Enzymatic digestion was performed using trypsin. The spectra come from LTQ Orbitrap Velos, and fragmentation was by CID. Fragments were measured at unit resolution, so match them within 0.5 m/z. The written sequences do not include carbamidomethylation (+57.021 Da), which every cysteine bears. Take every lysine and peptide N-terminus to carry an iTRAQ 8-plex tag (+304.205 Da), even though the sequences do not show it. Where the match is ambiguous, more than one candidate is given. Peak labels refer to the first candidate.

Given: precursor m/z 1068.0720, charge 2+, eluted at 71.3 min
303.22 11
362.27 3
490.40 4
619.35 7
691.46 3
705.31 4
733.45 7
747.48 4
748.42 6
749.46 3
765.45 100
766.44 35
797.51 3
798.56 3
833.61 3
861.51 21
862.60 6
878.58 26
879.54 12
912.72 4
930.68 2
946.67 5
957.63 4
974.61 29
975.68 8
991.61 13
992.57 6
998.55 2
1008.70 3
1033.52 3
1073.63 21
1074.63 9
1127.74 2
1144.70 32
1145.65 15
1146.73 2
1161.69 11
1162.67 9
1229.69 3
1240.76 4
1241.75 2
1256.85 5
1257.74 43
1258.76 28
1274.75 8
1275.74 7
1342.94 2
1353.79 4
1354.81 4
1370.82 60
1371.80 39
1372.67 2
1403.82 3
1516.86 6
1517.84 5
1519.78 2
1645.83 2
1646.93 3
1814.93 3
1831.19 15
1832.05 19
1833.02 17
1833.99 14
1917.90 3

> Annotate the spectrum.
303.22 y_2; 765.45 y_6; 878.58 y_7; 991.61 y_8; 1161.69 y_10; 1274.75 y_11; 1516.86 y_13; 1645.83 y_14; 362.27 b_1; 490.40 b_2; 619.35 b_3; 733.45 b_4; 861.51 b_5; 974.61 b_6; 1073.63 b_7; 1144.70 b_8; 1257.74 b_9; 1370.82 b_10; 747.48 y_6-H2O; 748.42 y_6-NH3; 1256.85 y_11-H2O; 957.63 b_6-NH3; 1127.74 b_8-NH3; 1240.76 b_9-NH3; 1353.79 b_10-NH3; 1814.93 b_14-H2O; 833.61 a_5; 946.67 a_6; 1229.69 a_9; 1342.94 a_10; 749.46 y_6-NH3 isotope; 766.44 y_6 isotope; 862.60 b_5 isotope; 879.54 y_7 isotope; 975.68 b_6 isotope; 992.57 y_8 isotope; 1074.63 b_7 isotope; 1145.65 b_8 isotope; 1162.67 y_10 isotope; 1241.75 b_9-NH3 isotope; 1258.76 b_9 isotope; 1275.74 y_11 isotope; 1354.81 b_10-NH3 isotope; 1371.80 b_10 isotope; 1517.84 y_13 isotope

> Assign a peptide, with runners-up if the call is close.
{"GQENQLVALIPYSDQR": 0.99}

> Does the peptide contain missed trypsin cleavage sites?
No site was missed.

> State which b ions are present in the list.
b1, b2, b3, b4, b5, b6, b7, b8, b9 and b10.